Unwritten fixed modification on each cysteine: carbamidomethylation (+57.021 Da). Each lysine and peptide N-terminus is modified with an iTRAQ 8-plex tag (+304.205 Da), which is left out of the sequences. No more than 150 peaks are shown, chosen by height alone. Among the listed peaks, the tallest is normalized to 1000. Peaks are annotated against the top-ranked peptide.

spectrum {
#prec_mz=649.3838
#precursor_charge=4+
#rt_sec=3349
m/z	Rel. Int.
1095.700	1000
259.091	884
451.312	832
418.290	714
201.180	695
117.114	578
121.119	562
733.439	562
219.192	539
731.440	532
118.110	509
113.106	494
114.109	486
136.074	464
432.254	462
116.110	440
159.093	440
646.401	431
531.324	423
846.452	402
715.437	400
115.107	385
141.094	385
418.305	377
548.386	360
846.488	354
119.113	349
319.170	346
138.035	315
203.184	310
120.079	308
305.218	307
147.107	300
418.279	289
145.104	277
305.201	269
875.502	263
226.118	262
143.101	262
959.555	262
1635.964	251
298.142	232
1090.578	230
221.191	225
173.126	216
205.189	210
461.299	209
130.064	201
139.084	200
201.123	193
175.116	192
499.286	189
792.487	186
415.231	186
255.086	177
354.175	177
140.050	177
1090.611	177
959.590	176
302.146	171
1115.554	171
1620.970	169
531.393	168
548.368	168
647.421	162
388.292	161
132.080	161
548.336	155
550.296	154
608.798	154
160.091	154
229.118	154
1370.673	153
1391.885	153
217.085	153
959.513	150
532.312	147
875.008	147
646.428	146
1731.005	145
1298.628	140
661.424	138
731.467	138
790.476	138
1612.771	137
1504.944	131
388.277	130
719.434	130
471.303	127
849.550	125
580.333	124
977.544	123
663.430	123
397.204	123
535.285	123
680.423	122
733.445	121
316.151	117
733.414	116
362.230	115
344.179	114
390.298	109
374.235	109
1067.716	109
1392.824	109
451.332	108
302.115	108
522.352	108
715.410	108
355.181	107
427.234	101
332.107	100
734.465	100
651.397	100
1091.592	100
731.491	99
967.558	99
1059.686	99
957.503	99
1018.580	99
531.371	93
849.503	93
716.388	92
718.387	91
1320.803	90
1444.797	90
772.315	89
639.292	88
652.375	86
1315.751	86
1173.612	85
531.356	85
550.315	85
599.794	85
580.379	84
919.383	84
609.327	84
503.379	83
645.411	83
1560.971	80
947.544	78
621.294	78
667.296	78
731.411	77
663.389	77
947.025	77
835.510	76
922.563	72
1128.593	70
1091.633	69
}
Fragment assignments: 175.12 [y1], 319.17 [y3], 160.09 [y3++], 432.25 [y4], 531.32 [y5], 731.44 [y7], 846.45 [y8], 959.56 [y9], 1504.94 [y11], 875.01 [y13++], 418.29 [b1], 531.37 [b2], 646.40 [b3], 733.44 [b4], 1090.58 [b7], 1635.96 [b9], 302.15 [y3-NH3], 415.23 [y4-NH3], 1731.01 [y13-H2O], 715.44 [b4-H2O], 967.56 [b12-NH3++], 390.30 [a1], 503.38 [a2], 113.11 [reporter ion], 114.11 [reporter ion], 115.11 [reporter ion], 116.11 [reporter ion], 117.11 [reporter ion], 118.11 [reporter ion], 119.11 [reporter ion], 121.12 [reporter ion], 875.50 [y13++ isotope]
Top hit: LLDSIEDLKLDSIVLGSR (confidence 0.99)
Calculated monoisotopic mass: 2593.5152 Da
Explained intensity: 33%

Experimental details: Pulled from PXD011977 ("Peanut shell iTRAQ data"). Sample origin: Arachis hypogaea. Conditions of this sample: run type: fraction series; material: shell; extract: high-pH reversed-phase peptide fraction; itraq channels: mixed treatment conditions. Protease for the digest: trypsin. MS instrument: TripleTOF 5600.